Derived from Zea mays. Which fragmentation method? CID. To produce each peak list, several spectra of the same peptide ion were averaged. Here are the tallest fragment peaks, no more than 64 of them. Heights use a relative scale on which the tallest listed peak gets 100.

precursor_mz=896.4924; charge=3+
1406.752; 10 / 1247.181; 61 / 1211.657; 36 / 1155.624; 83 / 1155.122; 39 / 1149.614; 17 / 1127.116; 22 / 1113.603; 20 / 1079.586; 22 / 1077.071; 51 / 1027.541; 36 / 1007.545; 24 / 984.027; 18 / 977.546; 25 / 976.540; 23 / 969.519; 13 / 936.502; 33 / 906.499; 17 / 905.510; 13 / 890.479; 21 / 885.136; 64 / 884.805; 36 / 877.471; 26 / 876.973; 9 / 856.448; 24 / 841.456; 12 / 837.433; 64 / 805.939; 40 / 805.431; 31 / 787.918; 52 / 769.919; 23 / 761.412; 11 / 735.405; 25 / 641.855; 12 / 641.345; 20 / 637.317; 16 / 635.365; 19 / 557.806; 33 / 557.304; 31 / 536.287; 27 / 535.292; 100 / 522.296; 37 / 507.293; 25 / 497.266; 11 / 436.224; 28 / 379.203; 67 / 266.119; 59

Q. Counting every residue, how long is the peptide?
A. 28 amino acid residues.

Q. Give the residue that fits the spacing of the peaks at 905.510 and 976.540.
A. The gap equals 71.030 and corresponds to alanine (A), which has a residue mass of 71.037.

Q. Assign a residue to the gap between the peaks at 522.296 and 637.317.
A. With a residue mass of 115.027, aspartate (D) matches the gap of 115.021.

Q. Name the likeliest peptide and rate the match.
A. GHALGVVSLAAHPAGSLAAAVSLDSFIR (confident)

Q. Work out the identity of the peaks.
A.
* 266.119 = b3
* 379.203 = b4
* 436.224 = b5
* 497.266 = internal-PAGSLA
* 507.293 = a6
* 522.296 = y4
* 535.292 = b6
* 536.287 = b6 13C
* 557.304 = b12^2+
* 557.806 = b12^2+ 13C
* 637.317 = y5
* 641.345 = b14^2+
* 641.855 = b14^2+ 13C
* 769.919 = b17^2+
* 787.918 = y16^2+
* 805.431 = b18^2+
* 805.939 = b18^2+ 13C
* 837.433 = y7
* 856.448 = y17^2+
* 877.471 = y27^3+
* 890.479 = prec-H2O^3+
* 905.510 = b10
* 936.502 = y8
* 969.519 = b22^2+
* 976.540 = b11
* 977.546 = b11 13C
* 984.027 = y20^2+
* 1007.545 = y9
* 1027.541 = y21^2+
* 1077.071 = y22^2+
* 1113.603 = b12
* 1149.614 = y11
* 1155.122 = y24^2+
* 1155.624 = y24^2+ 13C
* 1211.657 = y25^2+
* 1247.181 = y26^2+
* 1406.752 = y14